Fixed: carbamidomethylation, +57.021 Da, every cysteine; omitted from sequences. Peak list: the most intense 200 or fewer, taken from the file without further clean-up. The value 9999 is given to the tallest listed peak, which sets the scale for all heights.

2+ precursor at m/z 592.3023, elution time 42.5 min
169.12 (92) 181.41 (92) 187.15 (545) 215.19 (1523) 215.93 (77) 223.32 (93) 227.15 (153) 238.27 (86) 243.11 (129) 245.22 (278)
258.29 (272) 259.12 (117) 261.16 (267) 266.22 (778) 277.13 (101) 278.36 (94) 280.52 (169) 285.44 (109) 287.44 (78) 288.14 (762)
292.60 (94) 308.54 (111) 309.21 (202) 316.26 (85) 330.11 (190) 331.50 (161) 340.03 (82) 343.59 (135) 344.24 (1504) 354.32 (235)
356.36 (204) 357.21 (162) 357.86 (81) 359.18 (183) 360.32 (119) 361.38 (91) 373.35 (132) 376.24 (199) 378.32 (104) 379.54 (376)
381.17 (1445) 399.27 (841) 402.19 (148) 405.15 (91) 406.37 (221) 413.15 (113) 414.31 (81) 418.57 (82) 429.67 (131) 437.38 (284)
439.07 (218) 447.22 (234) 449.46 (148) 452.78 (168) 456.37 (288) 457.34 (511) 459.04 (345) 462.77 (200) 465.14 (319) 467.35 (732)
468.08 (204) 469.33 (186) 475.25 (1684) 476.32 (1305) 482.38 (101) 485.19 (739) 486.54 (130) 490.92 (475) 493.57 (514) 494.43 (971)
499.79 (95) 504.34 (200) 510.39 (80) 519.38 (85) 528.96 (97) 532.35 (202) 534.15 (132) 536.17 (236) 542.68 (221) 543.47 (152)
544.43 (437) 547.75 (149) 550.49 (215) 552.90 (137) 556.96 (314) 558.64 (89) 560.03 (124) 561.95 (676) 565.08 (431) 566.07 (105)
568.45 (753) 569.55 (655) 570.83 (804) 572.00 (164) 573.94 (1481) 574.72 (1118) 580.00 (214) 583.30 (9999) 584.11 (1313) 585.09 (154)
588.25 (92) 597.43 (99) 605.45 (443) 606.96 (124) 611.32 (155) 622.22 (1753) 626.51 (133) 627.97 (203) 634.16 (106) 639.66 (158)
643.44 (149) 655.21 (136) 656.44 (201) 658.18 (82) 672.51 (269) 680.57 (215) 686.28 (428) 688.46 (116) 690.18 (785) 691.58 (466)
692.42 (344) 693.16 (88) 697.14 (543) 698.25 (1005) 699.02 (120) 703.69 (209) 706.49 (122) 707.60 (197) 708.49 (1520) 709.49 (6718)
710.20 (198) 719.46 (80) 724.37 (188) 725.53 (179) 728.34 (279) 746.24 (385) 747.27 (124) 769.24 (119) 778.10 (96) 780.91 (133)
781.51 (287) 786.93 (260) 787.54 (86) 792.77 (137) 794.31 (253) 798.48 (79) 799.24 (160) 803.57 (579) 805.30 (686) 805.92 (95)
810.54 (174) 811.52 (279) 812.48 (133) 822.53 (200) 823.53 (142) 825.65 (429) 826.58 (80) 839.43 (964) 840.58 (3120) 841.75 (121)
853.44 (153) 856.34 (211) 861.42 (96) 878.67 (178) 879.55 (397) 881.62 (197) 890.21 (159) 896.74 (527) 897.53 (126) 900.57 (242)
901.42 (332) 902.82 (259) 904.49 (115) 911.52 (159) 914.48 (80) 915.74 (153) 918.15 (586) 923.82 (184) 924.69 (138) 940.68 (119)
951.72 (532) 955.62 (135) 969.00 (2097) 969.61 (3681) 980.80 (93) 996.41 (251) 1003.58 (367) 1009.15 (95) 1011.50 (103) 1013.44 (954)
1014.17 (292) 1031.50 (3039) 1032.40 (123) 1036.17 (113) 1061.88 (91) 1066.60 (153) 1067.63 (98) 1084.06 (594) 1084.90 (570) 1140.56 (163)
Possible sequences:
- VDEMSQDIIK(+6.02) (0.99)
Molecular formula: C43[13C]6H84N12O19S
Theoretical neutral mass: 1182.5898 Da
Mass error: +0.2 ppm
Intensity explained: 43%
Backbone bonds with an ion: 7 of 9
From protein: Eukaryotic translation initiation factor 3 subunit H (Eif3h, Q91WK2)
Location: 250-259
Measured neutral mass: 1182.590 Da
Residues the ladder does not order: V1-D2, S5-Q6
Labelled peaks:
| m/z | ion |
|---|---|
| 187.15 | a2 |
| 215.19 | b2 |
| 266.22 | y2 |
| 344.24 | b3 |
| 447.22 | a4 |
| 457.34 | b4-H2O |
| 475.25 | b4 |
| 494.43 | y4 |
| 583.30 | parent-H2O++ |
| 605.45 | y5-NH3 |
| 691.58 | y6-H2O |
| 709.49 | y6 |
| 805.30 | b7 |
| 822.53 | y7-H2O |
| 840.58 | y7 |
| 841.75 | y7 isotope |
| 901.42 | b8-NH3 |
| 969.61 | y8 |
| 1003.58 | a9 |
| 1013.44 | b9-H2O |
| 1031.50 | b9 |
| 1032.40 | b9 isotope |

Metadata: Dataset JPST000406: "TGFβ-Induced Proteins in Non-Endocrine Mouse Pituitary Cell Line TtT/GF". In terms of species, the sample is from Mus musculus. Experimental condition: strain: TtT/GF; material: cultured cells; silac mix: vehicle (light) and TGFβ (heavy); fraction: fraction 1. Digestion protease: trypsin. Acquired on LTQ Orbitrap. Fragment masses are of low resolution, good to about 0.5 m/z.